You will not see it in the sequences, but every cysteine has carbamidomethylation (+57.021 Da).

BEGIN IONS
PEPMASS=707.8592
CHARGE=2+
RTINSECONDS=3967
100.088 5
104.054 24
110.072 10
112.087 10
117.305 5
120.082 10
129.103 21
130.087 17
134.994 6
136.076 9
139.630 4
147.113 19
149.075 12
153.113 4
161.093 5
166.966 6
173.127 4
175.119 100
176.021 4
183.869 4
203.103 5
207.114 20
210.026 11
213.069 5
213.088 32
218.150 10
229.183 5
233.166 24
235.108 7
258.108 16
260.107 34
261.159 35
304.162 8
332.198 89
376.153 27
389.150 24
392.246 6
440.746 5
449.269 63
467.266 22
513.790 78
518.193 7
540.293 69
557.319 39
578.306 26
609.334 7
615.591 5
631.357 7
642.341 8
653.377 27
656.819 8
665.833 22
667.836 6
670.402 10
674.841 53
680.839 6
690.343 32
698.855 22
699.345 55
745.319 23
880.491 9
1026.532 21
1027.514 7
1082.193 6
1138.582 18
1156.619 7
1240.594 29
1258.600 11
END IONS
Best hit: MQEENIIPRER [confident, 99%]
Elemental formula: C58H99N19O20S
Monoisotopic mass: 1413.7034 Da
Mass error: +0.3 ppm
Cleavages seen: 9 of 10
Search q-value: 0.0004
From protein: Leucine-rich PPR motif-containing protein, mitochondrial (Lrpprc, Q6PB66)
Position in protein: 980-990
Taxon: Mus musculus
Order not shown by the fragments: P8-R9
Peak labels:
* 104.054 = M immonium
* 112.087 = R-NH3 immonium
* 175.119 = y1
* 258.108 = internal QE
* 260.107 = b2
* 304.162 = y2
* 389.150 = b3
* 392.246 = y6++
* 449.269 = y7++
* 513.790 = y8++
* 518.193 = b4
* 540.293 = y4-NH3
* 557.319 = y4
* 578.306 = y9++
* 642.341 = y10++
* 653.377 = y5-NH3
* 670.402 = y5
* 698.855 = p-H2O++
* 699.345 = p-NH3++
* 745.319 = b6
* 1138.582 = y9-NH3
* 1240.594 = b10

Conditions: Sample organism: Mus musculus. Sample details: material: primary hepatocytes; genotype: liver-specific Cluh knockout. Protease: trypsin. Data were collected with HCD fragmentation on Q Exactive.